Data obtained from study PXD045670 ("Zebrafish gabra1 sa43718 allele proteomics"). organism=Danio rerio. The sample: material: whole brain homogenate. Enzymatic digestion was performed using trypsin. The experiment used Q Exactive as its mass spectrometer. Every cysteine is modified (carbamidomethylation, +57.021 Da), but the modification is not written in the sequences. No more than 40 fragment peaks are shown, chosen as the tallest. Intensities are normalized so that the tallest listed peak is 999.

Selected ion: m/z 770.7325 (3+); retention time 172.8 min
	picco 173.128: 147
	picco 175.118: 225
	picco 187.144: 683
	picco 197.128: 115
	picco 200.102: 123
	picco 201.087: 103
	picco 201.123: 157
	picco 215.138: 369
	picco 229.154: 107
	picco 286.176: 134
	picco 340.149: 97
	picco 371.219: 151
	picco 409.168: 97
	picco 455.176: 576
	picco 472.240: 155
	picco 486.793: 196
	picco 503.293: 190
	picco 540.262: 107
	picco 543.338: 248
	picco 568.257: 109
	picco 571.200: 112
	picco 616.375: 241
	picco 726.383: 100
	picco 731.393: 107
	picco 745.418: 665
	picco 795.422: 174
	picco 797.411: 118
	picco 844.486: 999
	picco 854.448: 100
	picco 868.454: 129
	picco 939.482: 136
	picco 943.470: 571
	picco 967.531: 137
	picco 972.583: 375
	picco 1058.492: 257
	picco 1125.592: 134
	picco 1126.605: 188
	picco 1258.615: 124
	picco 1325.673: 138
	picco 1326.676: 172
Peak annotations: y3²⁺ +LLK at 187.14 | y6 +NED at 731.39 | y8 +PD at 943.47 | y8²⁺ at 472.24 | y9 +D at 1058.49 | y11 +SI at 1258.62 | b2 +AQ at 200.10 | b7 at 797.41 | b8 +A at 868.45 | b9 +A at 939.48 | int(PDNED) at 571.20
Sequence: AQLQQVEAALSIDPDNEDLLK, fairly confident, 90%
Mods: none
Chemical formula: C99H164N26O37
Calculated monoisotopic mass: 2309.1751 Da
Mass error: +0.3 ppm
Intensity explained: 28%
Bond coverage: 9 of 20
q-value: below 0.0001
Precursor neutral mass: 2309.176 Da
Order not shown by the fragments: A1-Q2, L3-E7, S11-I12, P14-D15, N16-D18, L19-K21